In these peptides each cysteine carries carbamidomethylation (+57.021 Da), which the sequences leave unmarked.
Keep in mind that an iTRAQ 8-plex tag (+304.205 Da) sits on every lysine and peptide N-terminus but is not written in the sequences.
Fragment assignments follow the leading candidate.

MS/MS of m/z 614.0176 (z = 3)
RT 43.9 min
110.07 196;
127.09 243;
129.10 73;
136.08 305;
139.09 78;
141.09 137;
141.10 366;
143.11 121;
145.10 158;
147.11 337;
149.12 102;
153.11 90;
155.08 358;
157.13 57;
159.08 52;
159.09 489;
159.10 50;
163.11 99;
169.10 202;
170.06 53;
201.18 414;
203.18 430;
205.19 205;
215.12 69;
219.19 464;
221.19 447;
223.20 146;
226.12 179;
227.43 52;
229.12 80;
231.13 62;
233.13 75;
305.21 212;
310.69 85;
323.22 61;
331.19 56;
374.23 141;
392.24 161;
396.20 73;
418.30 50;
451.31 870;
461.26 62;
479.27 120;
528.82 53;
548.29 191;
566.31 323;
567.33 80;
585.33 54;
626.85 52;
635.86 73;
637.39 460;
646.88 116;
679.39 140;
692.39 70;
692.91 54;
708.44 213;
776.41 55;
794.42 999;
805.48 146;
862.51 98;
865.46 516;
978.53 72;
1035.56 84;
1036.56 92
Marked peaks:
- 451.31: y1
- 637.39: y2
- 708.44: y3
- 805.48: y4
- 862.51: y5
- 392.24: b1
- 479.27: b2
- 566.31: b3
- 679.39: b4
- 794.42: b5
- 865.46: b6
- 978.53: b7
- 1035.56: b8
- 310.69: y2-NH3^2
- 461.26: b2-H2O
- 548.29: b3-H2O
- 776.41: b5-H2O
- 127.09: GP-CO internal
- 155.08: GP internal
- 169.10: PA internal
- 226.12: GPA internal
- 229.12: LD internal
- 159.09: imm(W)
- 305.21: cleaved tag
- 1036.56: b8 iso1
Likeliest peptide: SSSLDALGPAWK (0.99)
Mods: only the fixed ones | Molecular formula: C69[13C]14H134N20[15N]2O24 | Theoretical neutral mass: 1839.0352 Da | Explained intensity: 54% | Neutral mass: 1839.031 Da

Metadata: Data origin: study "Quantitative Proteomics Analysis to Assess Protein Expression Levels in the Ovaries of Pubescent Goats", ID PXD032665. This one is from Capra hircus. Sample details: strain: Anhui white goat; material: ovary; itraq mix: prepubertal and pubertal ovaries. Digestion of the proteins employed trypsin. The instrument was Q Exactive HF.